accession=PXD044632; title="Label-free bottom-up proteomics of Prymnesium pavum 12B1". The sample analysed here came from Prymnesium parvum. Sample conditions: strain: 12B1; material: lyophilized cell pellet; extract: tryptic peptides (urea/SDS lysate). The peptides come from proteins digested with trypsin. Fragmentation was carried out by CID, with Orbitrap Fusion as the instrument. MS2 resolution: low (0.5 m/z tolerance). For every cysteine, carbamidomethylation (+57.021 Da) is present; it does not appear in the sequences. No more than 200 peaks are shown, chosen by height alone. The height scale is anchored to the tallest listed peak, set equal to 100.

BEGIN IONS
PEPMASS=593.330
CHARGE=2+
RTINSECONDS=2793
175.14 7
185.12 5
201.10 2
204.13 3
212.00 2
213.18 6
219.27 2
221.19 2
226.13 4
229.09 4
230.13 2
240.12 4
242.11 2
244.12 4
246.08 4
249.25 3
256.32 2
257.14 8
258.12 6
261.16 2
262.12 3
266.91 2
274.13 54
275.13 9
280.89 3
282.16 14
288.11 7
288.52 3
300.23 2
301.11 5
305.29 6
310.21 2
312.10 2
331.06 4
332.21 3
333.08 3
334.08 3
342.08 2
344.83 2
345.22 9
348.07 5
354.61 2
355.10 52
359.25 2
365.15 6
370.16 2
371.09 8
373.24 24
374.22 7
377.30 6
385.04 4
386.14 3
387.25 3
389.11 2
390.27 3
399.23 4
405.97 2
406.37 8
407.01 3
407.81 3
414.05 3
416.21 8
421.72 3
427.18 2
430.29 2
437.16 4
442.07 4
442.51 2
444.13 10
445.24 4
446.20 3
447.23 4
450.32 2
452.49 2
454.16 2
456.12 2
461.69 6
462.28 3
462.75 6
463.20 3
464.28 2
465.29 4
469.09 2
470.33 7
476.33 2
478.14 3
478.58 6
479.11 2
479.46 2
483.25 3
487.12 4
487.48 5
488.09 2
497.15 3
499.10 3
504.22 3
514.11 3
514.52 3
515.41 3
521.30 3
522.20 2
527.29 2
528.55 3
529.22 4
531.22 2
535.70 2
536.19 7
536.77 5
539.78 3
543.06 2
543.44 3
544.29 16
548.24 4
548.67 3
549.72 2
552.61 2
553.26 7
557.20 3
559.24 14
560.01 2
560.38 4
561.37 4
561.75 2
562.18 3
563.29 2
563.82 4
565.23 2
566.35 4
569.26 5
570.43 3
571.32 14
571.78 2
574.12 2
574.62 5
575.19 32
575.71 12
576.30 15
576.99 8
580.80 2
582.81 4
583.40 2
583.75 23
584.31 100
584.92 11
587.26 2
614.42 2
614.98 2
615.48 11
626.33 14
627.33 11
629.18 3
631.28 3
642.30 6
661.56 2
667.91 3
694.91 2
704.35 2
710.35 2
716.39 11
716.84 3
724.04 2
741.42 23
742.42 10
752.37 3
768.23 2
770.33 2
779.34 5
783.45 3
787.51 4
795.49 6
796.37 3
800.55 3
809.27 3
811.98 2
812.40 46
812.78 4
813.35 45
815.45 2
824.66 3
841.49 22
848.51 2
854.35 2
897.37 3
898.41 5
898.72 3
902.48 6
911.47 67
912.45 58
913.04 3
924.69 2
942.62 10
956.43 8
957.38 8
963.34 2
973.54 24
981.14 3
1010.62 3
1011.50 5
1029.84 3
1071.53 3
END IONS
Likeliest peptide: VLADATAQQLR 99%
Modified residues: none; Molecular formula: C50H88N16O17; Theoretical neutral mass: 1184.6513 Da; Intensity explained: 16%; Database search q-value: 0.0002; Taxon: Prymnesium parvum; Measured neutral mass: 1184.645 Da
Interpreted peaks: 584.31 = precursor-18^2; 973.54 = y9; 544.29 = y4; 571.32 = b6; 716.39 = y6; 615.48 = y5; 956.43 = y9-17; 553.26 = b6-18; 470.33 = b5; 175.14 = y1; 213.18 = b2; 902.48 = y8; 752.37 = b8-18